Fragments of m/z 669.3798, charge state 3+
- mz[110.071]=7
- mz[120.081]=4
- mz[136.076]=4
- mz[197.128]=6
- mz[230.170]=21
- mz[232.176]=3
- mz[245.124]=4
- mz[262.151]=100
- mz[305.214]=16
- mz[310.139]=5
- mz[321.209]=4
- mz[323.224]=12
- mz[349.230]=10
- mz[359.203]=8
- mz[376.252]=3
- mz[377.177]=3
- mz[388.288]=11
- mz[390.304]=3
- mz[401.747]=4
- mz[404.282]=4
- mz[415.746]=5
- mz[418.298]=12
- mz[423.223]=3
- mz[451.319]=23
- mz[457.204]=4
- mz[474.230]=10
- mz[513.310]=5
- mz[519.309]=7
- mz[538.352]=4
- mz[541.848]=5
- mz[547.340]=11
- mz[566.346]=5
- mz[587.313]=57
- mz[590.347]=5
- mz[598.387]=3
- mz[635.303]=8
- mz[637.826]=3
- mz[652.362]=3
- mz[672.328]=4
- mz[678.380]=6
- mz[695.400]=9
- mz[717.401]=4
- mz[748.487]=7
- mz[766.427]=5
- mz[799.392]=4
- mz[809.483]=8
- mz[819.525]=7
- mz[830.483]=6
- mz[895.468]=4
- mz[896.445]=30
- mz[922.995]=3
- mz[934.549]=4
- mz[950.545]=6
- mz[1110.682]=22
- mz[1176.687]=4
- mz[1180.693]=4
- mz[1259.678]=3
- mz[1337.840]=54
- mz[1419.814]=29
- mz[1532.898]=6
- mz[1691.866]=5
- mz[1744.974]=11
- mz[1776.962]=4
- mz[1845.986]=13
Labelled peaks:
262.151 → y2 +SR
377.177 → y3 +D
474.230 → y4 +P
587.313 → y5 +I
799.392 → y7 +PD
896.445 → y8 +P
418.298 → b1 +(+304.21)-L
547.340 → b2 +E
678.380 → b3 +M
1110.682 → b4 +K(+304.21)
1419.814 → b7 +PPD
1532.898 → b8 +I
1744.974 → b10 +PD
245.124 → y2-NH3
457.204 → y4-NH3
390.304 → a1
310.139 → internal-PPD
423.223 → internal-PPDI
635.303 → internal-PPDIPD
305.214 → cleaved tag
Proposed peptides:
* (+304.21)-LEMK(+304.21)PPDIPDSR (firm, 99%)
Mods: a TMTpro tag on the N-terminus and a TMTpro tag on K4
Calculated monoisotopic mass: 2005.1163 Da
Error: +0.6 ppm
Share of listed intensity explained: 52%
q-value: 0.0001
Species: Mus musculus
Precursor neutral mass: 2005.118 Da

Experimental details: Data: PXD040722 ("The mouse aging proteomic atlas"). The sample comes from Mus musculus. The protein sample was treated with trypsin for digestion. Measured on Orbitrap Fusion Lumos.